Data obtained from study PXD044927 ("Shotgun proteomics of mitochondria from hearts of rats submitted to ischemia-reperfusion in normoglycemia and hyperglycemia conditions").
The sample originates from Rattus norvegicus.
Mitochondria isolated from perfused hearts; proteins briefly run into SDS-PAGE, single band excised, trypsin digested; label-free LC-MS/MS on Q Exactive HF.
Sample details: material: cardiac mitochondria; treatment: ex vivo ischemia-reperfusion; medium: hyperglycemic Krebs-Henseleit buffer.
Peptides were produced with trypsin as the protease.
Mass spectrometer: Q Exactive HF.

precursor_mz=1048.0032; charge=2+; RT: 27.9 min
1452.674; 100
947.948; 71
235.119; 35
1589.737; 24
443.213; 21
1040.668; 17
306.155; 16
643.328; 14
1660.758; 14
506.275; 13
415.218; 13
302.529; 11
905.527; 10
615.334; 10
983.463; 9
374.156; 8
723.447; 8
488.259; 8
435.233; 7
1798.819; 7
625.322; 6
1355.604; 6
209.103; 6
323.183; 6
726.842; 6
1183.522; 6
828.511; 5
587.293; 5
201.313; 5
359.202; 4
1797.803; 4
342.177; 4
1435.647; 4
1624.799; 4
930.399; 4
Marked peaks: y13 1452.67; y17²⁺ 947.95; internal-PH 235.12; y14 1589.74; internal-PHAH 443.21; internal-PHA 306.16; b6 643.33; y15 1660.76; b5 506.28; a6 615.33; y8 983.46; b5-H2O 488.26; b4 435.23; y16+i 1798.82; b6-H2O 625.32; y12 1355.60; internal-HA 209.10; y13²⁺ 726.84; y10 1183.52; y3 359.20; y16 1797.80; y3-NH3 342.18; y13-NH3 1435.65
Likeliest peptide: TVPHAHPATAEYEFANPSR [99%]
PTMs: none
Protein match: Heat shock protein beta-2 (Hspb2, O35878)
Organism: Rattus norvegicus
Stretches of unproven order: T1-V2, A8-T9, A10-E11, Y12-N16, P17-R19